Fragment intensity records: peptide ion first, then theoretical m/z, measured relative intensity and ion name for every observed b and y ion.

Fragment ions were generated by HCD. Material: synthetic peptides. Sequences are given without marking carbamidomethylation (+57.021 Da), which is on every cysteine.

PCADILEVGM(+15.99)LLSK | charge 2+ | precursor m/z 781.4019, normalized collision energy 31
444.155   100 (b4)
258.091   90 (b2)
1005.565   71 (y9)
892.481   51 (y8)
557.239   46 (b5)
664.370   46 (y6)
329.128   41 (b3)
1304.713   39 (y12)
763.438   37 (y7)
234.145   29 (y2)
1233.676   27 (y11)
799.365   23 (b7)
1118.649   22 (y10)
670.323   22 (b6)
347.229   15 (y3)
898.434   14 (b8)
147.113   12 (y1)
1464.744   11 (y13)
460.313   11 (y4)
1102.491   11 (b10)
1215.575   6 (b11)
955.455   5 (b9)
607.348   4 (y5)
732.875   3 (y13(2+))
1328.659   3 (b12)

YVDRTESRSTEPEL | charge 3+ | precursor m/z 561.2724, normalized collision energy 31
662.810   100 (b11(2+))
775.858   85 (b13(2+))
132.102   26 (y1)
711.336   18 (b12(2+))
358.197   9 (y3)
710.339   5 (y12(2+))
764.357   3 (b6)
851.389   2 (b7)
263.139   1 (b2)
759.873   1 (y13(2+))
504.249   1 (b8(2+))
534.267   1 (b4)
426.198   1 (b7(2+))
261.145   1 (y2)

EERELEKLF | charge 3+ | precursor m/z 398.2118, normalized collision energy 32
166.086   100 (y1)
279.170   26 (y2)
407.265   24 (y3)
536.308   15 (y4)
657.320   15 (b5)
544.236   12 (b4)
786.363   9 (b6)
415.194   8 (b3)

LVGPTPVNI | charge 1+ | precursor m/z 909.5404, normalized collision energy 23
697.388   100 (y7)
442.266   55 (y4)
664.403   38 (b7)
778.446   18 (b8)
640.366   16 (y6)
468.282   12 (b5)
796.456   6 (y8)
246.145   3 (y2)
565.334   2 (b6)
543.314   1 (y5)
367.234   1 (b4)

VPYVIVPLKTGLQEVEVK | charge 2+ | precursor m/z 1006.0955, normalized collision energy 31
1340.778   100 (y12)
572.344   77 (b5)
360.192   62 (b3)
459.260   43 (b4)
671.413   38 (b6)
1439.847   21 (y13)
956.561   18 (y17(2+))
1552.931   12 (y14)
670.893   11 (y12(2+))
197.128   10 (b2)
246.181   10 (y2)
1002.547   10 (y9)
474.292   9 (y4)
720.427   7 (y13(2+))
883.509   6 (b16(2+))
375.224   6 (y3)
826.503   6 (y15(2+))
901.499   5 (y8)
1130.642   5 (y10)
147.113   5 (y1)
908.035   5 (y16(2+))
731.393   4 (y6)
776.969   3 (y14(2+))
769.453   3 (b14(2+))
1243.726   3 (y11)
603.335   2 (y5)
1651.999   2 (y15)
818.987   2 (b15(2+))
1815.063   2 (y16)
1280.798   1 (b12)
881.549   1 (b8)
933.043   1 (b17(2+))
1110.692   1 (b10)
1766.010   1 (b16)
1636.967   1 (b15)
844.477   1 (y7)
1537.899   1 (b14)
565.824   1 (y10(2+))
768.465   1 (b7)
1408.856   1 (b13)
622.366   1 (y11(2+))

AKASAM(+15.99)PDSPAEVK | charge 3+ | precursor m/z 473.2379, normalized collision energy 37
429.246   100 (b5)
630.346   75 (y6)
842.425   70 (y8)
543.314   67 (y5)
246.181   51 (y2)
147.113   38 (y1)
745.373   30 (y7)
358.208   28 (b4)
446.261   22 (y4)
576.281   20 (b6)
200.139   19 (b2)
375.224   15 (y3)
272.160   12 (y5(2+))
421.716   11 (y8(2+))
271.176   8 (b3)
215.126   2 (b5(2+))

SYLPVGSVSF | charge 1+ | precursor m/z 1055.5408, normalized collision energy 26
692.361   100 (y7)
805.445   14 (y8)
803.430   12 (b8)
704.361   10 (b7)
560.308   8 (b5)
617.329   8 (b6)
364.187   8 (b3)
461.239   7 (b4)
890.462   5 (b9)
251.103   5 (b2)
496.240   3 (y5)
253.118   2 (y2)
595.309   1 (y6)
352.187   1 (y3)
439.219   1 (y4)
166.086   1 (y1)

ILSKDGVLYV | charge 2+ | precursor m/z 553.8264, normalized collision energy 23
826.503   100 (b8)
880.477   86 (y8)
281.150   57 (y2)
227.175   39 (b2)
989.567   26 (b9)
713.419   19 (b7)
495.287   18 (b9(2+))
993.562   17 (y9)
118.086   14 (y1)
413.755   8 (b8(2+))
394.234   4 (y3)
793.445   3 (y7)
497.284   3 (y9(2+))
314.207   2 (b3)
442.302   1 (b4)
557.329   1 (b5)